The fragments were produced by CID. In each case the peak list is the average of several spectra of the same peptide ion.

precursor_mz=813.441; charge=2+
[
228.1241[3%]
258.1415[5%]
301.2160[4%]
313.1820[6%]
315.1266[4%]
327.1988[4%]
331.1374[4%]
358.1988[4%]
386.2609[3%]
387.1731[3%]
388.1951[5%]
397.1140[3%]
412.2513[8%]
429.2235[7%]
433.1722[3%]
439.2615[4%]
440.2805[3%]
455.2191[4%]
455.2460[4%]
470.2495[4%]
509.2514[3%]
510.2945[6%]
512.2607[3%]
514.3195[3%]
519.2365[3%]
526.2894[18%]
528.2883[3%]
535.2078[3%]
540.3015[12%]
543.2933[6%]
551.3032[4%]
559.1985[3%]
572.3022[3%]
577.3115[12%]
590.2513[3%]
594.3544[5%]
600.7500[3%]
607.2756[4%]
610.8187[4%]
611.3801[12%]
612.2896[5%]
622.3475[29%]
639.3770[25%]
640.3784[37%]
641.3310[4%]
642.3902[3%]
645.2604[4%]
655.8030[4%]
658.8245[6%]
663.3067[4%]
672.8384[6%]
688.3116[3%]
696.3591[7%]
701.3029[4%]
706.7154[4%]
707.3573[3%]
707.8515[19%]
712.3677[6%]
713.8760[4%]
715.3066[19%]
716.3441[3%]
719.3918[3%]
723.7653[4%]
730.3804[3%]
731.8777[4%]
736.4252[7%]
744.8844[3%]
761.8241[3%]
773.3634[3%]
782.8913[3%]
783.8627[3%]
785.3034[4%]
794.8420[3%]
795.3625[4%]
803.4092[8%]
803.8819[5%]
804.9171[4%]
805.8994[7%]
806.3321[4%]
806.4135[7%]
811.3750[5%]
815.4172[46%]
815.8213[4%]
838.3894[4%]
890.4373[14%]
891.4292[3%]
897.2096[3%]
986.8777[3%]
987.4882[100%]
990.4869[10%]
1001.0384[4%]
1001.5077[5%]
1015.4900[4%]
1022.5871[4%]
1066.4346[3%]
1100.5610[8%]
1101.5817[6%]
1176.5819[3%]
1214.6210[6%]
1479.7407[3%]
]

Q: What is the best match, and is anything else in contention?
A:
* VIAQNLPPESTTVEK 99%

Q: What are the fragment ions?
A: 577.3115 y5 | 890.4373 y8 | 987.4882 y9 | 1100.5610 y10 | 1214.6210 y11 | 707.3573 y13²⁺ | 412.2513 b4 | 526.2894 b5 | 639.3770 b6 | 736.4252 b7 | 1479.7407 b14 | 258.1415 y2-H2O | 358.1988 y3-NH3 | 388.1951 y7-H2O²⁺ | 622.3475 b6-NH3 | 719.3918 b7-NH3 | 611.3801 a6 | 804.9171 parent-NH3²⁺ | 313.1820 IAQ internal | 891.4292 y8 13C | 1101.5817 y10 13C